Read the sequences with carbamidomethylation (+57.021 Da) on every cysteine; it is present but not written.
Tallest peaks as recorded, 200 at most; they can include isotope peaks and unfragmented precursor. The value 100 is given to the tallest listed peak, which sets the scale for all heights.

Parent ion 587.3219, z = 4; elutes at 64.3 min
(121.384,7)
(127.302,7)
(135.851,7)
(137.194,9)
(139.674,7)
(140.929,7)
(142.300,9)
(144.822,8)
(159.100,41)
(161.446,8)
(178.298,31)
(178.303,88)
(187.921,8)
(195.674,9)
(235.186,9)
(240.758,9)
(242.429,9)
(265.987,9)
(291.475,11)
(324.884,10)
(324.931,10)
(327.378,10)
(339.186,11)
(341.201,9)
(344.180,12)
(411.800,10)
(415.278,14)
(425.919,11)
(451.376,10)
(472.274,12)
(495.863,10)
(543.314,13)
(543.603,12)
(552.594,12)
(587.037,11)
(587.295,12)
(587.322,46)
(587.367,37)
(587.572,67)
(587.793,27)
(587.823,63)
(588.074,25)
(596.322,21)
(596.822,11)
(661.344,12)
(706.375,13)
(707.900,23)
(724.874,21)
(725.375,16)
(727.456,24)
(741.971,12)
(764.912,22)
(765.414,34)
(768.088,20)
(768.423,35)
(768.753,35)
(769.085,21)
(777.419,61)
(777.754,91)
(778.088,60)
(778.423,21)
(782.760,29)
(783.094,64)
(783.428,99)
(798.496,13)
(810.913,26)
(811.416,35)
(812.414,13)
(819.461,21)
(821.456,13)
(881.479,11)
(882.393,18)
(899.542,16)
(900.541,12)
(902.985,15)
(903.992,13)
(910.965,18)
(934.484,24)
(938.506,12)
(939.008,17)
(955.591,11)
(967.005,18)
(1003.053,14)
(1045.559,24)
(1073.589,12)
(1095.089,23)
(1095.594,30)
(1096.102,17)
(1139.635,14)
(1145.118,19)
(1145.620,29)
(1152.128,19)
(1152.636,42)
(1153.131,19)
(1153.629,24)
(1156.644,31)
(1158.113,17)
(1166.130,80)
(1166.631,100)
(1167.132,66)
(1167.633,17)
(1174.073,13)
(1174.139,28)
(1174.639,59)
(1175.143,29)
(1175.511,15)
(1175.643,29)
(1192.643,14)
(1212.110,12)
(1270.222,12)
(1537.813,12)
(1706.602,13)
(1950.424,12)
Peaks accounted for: z1 +R at 159.10 | z3 +QG at 344.18 | z4 +K at 472.27 | z5 +A at 543.31 | z6 +Y at 706.38 | z7 +L at 819.46 | z8 +D at 934.48 | z10^2 +RT at 596.32 | z12^2 +QE at 724.87 | z14^2 +AT at 810.91 | z17^2 +LAQ at 967.01 | c4 at 415.28 | c7 +LAQ at 727.46 | c8 +A at 798.50 | c9 +T at 899.54 | c15^2 at 821.46 | c16^2 +Y at 902.99 | c17^2 +A at 938.51 | c20^2 +KQG at 1095.09 | z10+1 at 1192.64 | p^4 at 587.32 | p^3 at 782.76 | p^4 M+1 at 587.57 | p^4 M+2 at 587.82 | p^4 M+3 at 588.07 | z10^2 M+1 at 596.82 | z12^2 M+1 at 725.38 | p^3 M+1 at 783.09 | p^3 M+2 at 783.43 | z14^2 M+1 at 811.42 | c9 M+1 at 900.54 | c17^2 M+1 at 939.01 | c20^2 M+1 at 1095.59 | c20^2 M+2 at 1096.10
Top candidate: GIARLAQATQERTDLYAKQGR
Assignment confidence: 99%
Calculated mass: 2345.2564 Da; Precursor mass error: +0.9 ppm; Intensity explained: 34%; Backbone bonds with an ion: 12 of 20; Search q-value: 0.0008; Neutral mass: 2345.258 Da; Residues the ladder does not order: G1-R4, L5-Q7, Q10-E11, R12-T13, Q19-G20

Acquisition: The sample was prepared from Homo sapiens. The sample: strain: U2OS; material: cells; genotype: HPF1 knockout; treatment: hydrogen peroxide; dose: 2 mM; time: 10 min; extract: nuclear soluble fraction, mono-ADP-ribose peptide enrichment. enzyme=trypsin. Run on Orbitrap Fusion Lumos, fragmented with ETD.